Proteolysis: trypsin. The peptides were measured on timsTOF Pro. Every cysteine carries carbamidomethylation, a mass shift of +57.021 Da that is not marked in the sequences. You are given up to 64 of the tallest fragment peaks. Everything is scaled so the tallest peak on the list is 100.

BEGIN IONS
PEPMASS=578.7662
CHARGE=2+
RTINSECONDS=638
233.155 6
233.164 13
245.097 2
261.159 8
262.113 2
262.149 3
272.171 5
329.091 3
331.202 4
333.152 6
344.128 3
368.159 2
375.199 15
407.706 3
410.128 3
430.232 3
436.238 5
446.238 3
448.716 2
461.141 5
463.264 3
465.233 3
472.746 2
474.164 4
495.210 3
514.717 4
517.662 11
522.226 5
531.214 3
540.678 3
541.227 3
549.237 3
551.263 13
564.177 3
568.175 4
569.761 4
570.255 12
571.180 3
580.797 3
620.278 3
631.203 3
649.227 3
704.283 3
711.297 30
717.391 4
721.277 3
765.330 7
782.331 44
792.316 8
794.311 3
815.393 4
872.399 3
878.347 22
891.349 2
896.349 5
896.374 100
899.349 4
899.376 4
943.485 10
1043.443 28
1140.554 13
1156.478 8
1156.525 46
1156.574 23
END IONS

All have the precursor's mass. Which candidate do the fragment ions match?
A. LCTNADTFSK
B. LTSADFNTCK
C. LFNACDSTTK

Selected: C, LFNACDSTTK.

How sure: 0.99
Assignments:
| m/z | ion |
|---|---|
| 436.238 | y(4) |
| 551.263 | y(5) |
| 711.297 | y(6) |
| 782.331 | y(7) |
| 896.374 | y(8) |
| 1043.443 | y(9) |
| 522.226 | y(9)++ |
| 261.159 | b(2) |
| 375.199 | b(3) |
| 446.238 | b(4) |
| 233.164 | a(2) |
| 569.761 | parent-H2O++ |
| 570.255 | parent-NH3++ |
| 1156.525 | parent |
| 333.152 | internal-FNA |
| 461.141 | internal-NACD |